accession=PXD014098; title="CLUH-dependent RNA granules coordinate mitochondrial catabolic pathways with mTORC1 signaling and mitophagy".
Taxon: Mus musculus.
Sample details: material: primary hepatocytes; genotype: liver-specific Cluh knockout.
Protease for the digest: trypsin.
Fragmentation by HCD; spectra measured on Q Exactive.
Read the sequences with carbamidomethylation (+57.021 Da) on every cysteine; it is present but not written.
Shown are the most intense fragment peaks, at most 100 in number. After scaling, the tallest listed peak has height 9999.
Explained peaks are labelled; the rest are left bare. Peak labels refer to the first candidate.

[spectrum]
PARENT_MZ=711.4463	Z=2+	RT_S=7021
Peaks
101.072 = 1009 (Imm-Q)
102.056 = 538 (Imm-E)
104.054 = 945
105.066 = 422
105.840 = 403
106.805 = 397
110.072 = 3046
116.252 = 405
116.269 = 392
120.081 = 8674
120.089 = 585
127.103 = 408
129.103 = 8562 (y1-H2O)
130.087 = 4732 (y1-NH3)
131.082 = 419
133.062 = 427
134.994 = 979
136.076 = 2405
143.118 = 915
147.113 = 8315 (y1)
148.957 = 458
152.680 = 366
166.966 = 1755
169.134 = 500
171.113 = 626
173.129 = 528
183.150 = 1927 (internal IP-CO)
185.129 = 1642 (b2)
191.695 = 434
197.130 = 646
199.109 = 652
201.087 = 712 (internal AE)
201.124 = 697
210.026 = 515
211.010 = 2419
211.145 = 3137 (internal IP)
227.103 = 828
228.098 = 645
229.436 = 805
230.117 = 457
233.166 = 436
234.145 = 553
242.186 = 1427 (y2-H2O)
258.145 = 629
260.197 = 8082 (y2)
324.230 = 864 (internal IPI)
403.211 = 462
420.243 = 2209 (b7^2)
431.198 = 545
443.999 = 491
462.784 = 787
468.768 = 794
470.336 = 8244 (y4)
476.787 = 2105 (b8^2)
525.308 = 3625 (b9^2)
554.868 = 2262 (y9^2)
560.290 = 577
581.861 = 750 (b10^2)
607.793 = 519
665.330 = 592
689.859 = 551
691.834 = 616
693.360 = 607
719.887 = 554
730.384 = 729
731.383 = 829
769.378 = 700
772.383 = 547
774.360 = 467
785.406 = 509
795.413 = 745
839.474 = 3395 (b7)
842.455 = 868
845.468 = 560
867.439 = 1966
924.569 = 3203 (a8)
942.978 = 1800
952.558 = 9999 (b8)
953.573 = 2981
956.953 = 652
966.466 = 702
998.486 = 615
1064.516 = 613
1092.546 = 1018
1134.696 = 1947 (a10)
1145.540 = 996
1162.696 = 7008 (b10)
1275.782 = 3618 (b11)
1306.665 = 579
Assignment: LAEIRQQIPILK 99%
Elemental formula: C65H116N18O17; Precursor error: +1.0 ppm; Bond coverage: 7 of 11; Protein: Omega-amidase NIT2 (Nit2, Q9JHW2); Protein positions: 251-262; Species: Mus musculus